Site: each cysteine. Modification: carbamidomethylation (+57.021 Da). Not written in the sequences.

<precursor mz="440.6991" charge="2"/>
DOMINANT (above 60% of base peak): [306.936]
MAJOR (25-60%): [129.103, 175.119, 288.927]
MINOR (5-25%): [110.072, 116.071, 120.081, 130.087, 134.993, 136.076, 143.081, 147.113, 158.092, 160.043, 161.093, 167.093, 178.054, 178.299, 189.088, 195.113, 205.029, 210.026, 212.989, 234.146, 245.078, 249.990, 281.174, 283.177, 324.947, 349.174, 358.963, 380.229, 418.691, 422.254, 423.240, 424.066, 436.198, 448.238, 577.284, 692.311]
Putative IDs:
1. STDEVDSK (99%)
Elemental formula: C34H57N9O18 | Matched intensity: 26% | Cleavages seen: 6 of 7 | Measured neutral mass: 879.384 Da
Marked peaks:
- 129.103: y1-18
- 692.311: y6
- 147.113: y1
- 234.146: y2
- 189.088: b2
- 130.087: y1-17
- 349.174: y3
- 577.284: y5
- 161.093: a2
- 448.238: y4

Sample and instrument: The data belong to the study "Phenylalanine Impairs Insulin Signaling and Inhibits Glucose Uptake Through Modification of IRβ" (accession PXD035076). Species: Homo sapiens. The study asks whether phenylalanine impairs insulin signalling by modifying the insulin receptor. FLAG-tagged insulin receptor was expressed in HepG2 cells grown without or with methyl-phenylalanine, immunoprecipitated and analysed by LC-MS/MS to detect phenylalanylation of lysine 1057/1079 of the receptor beta chain. Conditions of this sample: strain: HepG2; material: cells; genotype: ectopic expression of FLAG-tagged insulin receptor; extract: anti-FLAG immunoprecipitation of insulin receptor, on-bead trypsin digest. The proteins underwent trypsin digestion. Fragmentation by HCD; spectra measured on Orbitrap Fusion Lumos.